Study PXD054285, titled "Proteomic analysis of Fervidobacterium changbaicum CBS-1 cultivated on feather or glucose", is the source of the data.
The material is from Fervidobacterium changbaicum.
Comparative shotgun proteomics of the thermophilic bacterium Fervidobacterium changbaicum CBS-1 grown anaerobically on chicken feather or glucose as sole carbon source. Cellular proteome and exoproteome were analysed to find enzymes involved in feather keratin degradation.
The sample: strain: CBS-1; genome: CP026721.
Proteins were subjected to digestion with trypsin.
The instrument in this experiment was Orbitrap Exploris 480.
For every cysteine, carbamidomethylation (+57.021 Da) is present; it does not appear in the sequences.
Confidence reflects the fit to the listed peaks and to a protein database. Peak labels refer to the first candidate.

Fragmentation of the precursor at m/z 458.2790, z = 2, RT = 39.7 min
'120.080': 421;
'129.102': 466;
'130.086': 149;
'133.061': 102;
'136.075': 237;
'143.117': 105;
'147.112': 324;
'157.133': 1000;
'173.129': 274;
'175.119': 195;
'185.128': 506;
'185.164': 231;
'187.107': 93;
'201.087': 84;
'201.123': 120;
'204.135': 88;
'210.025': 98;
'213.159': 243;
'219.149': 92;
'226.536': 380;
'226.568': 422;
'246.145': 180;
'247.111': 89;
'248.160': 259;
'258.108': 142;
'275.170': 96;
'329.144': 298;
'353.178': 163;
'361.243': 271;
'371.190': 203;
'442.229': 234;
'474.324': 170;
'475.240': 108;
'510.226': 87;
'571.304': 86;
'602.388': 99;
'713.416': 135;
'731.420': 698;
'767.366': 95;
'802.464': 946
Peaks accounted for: y1+ +K (147.11), y2+ +T (248.16), y3+ +L (361.24), y4+ +L (474.32), y5+ +Q (602.39), y7+ +AE (802.46), b2+ +IA (185.13), b4+ +EQ (442.23), y1-H2O+ (129.10), y1-NH3+ (130.09), y6-H2O+ (713.42), a2+ (157.13), internal AE (201.09), internal EQ (258.11), internal AEQ (329.14), internal EQL-H2O (353.18), internal EQL (371.19)
Proposed sequence: IAEQLLTK
Confidence: 99%
Modifications: none
Molecular formula: C41H74N10O13
Precursor mass error: -0.3 ppm
Source protein: Peptide ABC transporter substrate-binding protein (CBS1_08895, A0ABX5QU77)
Position in protein: 414-421
Protein's organism: Fervidobacterium changbaicum